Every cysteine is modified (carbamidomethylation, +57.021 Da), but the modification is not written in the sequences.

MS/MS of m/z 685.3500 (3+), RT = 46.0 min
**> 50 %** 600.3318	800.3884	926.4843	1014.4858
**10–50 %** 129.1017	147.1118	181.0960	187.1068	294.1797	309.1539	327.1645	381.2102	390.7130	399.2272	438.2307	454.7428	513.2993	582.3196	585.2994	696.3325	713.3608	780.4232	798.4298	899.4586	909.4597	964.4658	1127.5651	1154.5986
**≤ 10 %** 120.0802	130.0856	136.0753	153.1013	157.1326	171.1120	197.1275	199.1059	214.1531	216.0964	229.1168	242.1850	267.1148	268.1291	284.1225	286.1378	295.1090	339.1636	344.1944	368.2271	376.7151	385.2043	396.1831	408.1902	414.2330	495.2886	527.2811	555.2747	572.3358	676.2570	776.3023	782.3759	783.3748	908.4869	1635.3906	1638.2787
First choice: KLGDVSPTQIDVSQFGSFK selected as M+1 [90%]
Modified residues: none
Calculated mass: 2052.0528 Da
Residues whose order the peaks leave open: K1-L2, G3-D4, P7-T8
Explained peaks: 147.1118 is y1 | 294.1797 is y2 | 381.2102 is y3 | 438.2307 is y4 | 585.2994 is y5 | 713.3608 is y6 | 800.3884 is y7 | 899.4586 is y8 | 1014.4858 is y9 | 1127.5651 is y10 | 242.1850 is b2 | 414.2330 is b4 | 513.2993 is b5 | 600.3318 is b6 | 798.4298 is b8 | 926.4843 is b9 | 1154.5986 is b11 | 129.1017 is y1-H2O | 130.0856 is y1-NH3 | 696.3325 is y6-NH3 | 782.3759 is y7-H2O | 199.1059 is b4-NH3++ | 495.2886 is b5-H2O | 582.3196 is b6-H2O | 780.4232 is b8-H2O | 390.7130 is b8-H2O++ | 909.4597 is b9-NH3 | 454.7428 is b9-H2O++ | 572.3358 is a6 | 171.1120 is int. LG | 187.1068 is int. VS | 216.0964 is int. SQ | 229.1168 is int. ID | 286.1378 is int. LGD | 309.1539 is int. PTQ-H2O | 327.1645 is int. PTQ | 385.2043 is int. LGDV | 555.2747 is int. PTQID | 120.0802 is imm F | 783.3748 is y7-H2O M+1

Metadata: The sample originates from Homo sapiens. Protease used: trypsin. These are HCD spectra.